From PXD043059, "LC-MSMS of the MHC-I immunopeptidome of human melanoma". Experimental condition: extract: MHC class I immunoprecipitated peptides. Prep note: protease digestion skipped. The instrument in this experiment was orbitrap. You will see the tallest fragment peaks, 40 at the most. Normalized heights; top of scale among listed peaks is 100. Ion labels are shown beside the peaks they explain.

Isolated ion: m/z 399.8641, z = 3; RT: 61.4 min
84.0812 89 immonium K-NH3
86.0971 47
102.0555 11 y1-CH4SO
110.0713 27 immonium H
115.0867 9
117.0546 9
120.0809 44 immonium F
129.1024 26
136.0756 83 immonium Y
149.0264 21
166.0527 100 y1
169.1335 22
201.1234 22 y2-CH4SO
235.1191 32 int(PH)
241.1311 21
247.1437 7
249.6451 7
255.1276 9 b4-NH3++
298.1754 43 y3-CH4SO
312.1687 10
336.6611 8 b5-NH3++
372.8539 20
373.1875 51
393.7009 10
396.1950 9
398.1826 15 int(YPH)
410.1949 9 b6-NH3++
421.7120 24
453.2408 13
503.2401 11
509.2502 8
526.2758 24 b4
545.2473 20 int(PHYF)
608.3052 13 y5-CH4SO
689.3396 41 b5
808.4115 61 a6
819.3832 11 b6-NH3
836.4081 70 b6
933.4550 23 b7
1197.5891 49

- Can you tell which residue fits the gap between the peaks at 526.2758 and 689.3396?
  Gap 163.0638: tyrosine (Y), residue mass 163.0633.

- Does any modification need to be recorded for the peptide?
  Yes; oxidation on M9.

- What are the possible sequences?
  KYPHYFPVM(ox)
Chance of being right: 99%
Competing matches: none found